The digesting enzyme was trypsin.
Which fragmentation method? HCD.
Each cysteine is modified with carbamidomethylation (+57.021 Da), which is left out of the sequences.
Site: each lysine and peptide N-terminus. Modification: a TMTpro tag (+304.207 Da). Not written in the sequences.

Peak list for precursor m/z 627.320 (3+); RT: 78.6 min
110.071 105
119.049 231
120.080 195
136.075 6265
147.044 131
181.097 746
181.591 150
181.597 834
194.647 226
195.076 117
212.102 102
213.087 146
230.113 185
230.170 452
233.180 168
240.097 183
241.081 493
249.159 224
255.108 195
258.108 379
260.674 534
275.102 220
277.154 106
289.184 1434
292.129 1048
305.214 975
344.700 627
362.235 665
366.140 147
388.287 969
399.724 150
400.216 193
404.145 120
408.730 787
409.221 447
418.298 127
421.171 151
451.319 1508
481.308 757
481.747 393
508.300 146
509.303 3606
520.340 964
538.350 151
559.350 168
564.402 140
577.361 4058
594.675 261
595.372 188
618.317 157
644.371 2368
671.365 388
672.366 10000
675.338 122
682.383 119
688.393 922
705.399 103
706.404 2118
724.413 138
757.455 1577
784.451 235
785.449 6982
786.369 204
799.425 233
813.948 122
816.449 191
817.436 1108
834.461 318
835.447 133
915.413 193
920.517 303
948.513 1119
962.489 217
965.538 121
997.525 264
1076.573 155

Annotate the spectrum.
451.319 [y1 +K] | 618.317 [y2 +S(+79.97)] | 675.338 [y3 +G] | 362.235 [b1 +G] | 509.303 [b2 +F] | 672.366 [b3 +Y] | 785.449 [b4 +I] | 948.513 [b5 +Y] | 1076.573 [b6 +Q] | 520.340 [y2-H3PO4] | 260.674 [y2-H3PO4++] | 577.361 [y3-H3PO4] | 289.184 [y3-H3PO4++] | 706.404 [y4-H3PO4] | 786.369 [y4-H2O] | 834.461 [y5-H3PO4] | 915.413 [y5-NH3] | 997.525 [y6-H3PO4] | 481.308 [a2] | 644.371 [a3] | 757.455 [a4] | 920.517 [a5] | 230.113 [int. QE-CO] | 240.097 [int. QE-H2O] | 249.159 [int. YI-CO] | 258.108 [int. QE] | 277.154 [int. YI] | 292.129 [int. YQ] | 421.171 [int. YQE] | 120.080 [imm. F] | 136.075 [imm. Y] | 305.214 [intact tag]

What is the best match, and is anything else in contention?
GFYIYQEGS(+79.97)K [99%]

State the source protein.
Trifunctional enzyme subunit alpha, mitochondrial (Hadha, Q8BMS1), residues 635 to 644.

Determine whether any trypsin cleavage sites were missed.
Zero.